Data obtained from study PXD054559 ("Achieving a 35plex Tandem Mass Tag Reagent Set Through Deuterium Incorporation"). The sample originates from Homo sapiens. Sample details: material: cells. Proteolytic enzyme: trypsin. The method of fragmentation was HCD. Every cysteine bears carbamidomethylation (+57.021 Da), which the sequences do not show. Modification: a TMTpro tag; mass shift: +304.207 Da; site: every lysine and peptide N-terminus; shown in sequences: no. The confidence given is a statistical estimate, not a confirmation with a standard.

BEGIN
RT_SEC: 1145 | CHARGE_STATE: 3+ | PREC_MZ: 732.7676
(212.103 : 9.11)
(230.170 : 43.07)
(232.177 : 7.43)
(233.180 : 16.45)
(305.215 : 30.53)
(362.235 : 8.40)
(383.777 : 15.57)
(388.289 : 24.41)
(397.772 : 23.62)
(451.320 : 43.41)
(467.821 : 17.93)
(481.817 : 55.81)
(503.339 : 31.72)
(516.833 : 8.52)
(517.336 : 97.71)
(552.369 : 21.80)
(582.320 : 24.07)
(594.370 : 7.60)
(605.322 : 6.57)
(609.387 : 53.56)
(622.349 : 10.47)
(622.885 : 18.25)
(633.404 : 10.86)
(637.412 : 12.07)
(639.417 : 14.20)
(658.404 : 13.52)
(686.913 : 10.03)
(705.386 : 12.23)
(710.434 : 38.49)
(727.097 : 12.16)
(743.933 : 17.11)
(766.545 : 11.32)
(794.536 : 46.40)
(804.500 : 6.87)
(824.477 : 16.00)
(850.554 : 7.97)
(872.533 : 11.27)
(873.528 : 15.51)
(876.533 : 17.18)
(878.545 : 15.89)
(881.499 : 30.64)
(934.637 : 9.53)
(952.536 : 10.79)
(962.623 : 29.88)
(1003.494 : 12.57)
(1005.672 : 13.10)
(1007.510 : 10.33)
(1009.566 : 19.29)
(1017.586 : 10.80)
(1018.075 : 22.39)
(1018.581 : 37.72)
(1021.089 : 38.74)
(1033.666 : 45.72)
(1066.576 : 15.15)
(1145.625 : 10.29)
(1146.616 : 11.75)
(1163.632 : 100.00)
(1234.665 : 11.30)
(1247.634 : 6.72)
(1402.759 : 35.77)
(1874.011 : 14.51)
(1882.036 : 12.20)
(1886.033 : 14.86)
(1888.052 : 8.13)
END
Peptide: GKPAAPGGAGNTGTK
Match confidence: very strong
Modifications: only the fixed ones
Chemical formula: C77[13C]21H165N21[15N]6O28
Explained intensity: 65%
Bond coverage: 13 of 14
Protein match: Cytoskeleton-associated protein 5 (CKAP5, Q14008)
Position in protein: 558-572
Protein's organism: Homo sapiens
Measured neutral mass: 2195.281 Da
Order taken from the database: P3-A4
Identified fragments: 451.320 [y1]; 552.369 [y2]; 609.387 [y3]; 710.434 [y4]; 824.477 [y5]; 881.499 [y6]; 952.536 [y7]; 1009.566 [y8]; 1066.576 [y9]; 1163.632 [y10]; 582.320 [y10 2+]; 1234.665 [y11]; 1402.759 [y13]; 362.235 [b1]; 794.536 [b2]; 397.772 [b2 2+]; 962.623 [b4]; 481.817 [b4 2+]; 1033.666 [b5]; 517.336 [b5 2+]; 594.370 [b7 2+]; 622.885 [b8 2+]; 658.404 [b9 2+]; 686.913 [b10 2+]; 743.933 [b11 2+]; 1145.625 [y10-H2O]; 1146.616 [y10-NH3]; 766.545 [a2]; 934.637 [a4]; 1005.672 [a5]; 727.097 [prec-NH3 3+]; 212.103 [internal-PGG]; 305.215 [whole tag]